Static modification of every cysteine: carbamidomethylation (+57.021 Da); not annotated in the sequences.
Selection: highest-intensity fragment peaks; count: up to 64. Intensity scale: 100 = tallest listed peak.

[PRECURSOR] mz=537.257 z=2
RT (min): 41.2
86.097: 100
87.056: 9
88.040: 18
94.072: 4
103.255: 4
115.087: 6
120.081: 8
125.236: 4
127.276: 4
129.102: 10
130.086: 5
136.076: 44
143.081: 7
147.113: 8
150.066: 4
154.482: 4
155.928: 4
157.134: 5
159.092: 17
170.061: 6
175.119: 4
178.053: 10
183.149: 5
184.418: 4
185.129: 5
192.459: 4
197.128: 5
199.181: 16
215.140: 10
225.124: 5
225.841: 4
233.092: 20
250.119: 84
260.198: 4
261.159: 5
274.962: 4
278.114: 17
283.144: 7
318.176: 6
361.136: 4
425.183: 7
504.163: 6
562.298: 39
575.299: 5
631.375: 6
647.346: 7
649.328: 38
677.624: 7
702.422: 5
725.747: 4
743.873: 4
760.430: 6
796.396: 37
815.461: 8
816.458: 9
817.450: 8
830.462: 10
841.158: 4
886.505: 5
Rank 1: NYFSPFGNK - near certain, 99%
Modifications: none
Monoisotopic mass: 1072.4978 Da
Bond coverage: 6 of 8
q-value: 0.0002
Species: Synechocystis sp.
Observed mass: 1072.499 Da
Order not shown by the fragments: N1-Y2, P5-F6
Peak labels: 87.06 a(1), 120.08 immonium F, 129.10 y(1)-H2O, 130.09 y(1)-NH3, 136.08 immonium Y, 147.11 y(1), 250.12 a(2), 261.16 y(2), 278.11 b(2), 318.18 y(3), 425.18 b(3), 562.30 y(5), 649.33 y(6), 796.40 y(7)

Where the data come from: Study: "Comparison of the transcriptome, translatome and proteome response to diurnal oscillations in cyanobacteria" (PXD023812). Taxonomy: Synechocystis sp. PCC 6803 substr. GT-I. The sample: strain: PCC 6803 substrain GT-I; material: cells; medium: BG-11; setting: turbidostat photobioreactor, artificial day-night light regime, 7% CO2. For digestion, trypsin was used. MS instrument: Q Exactive HF | fragmentation: HCD.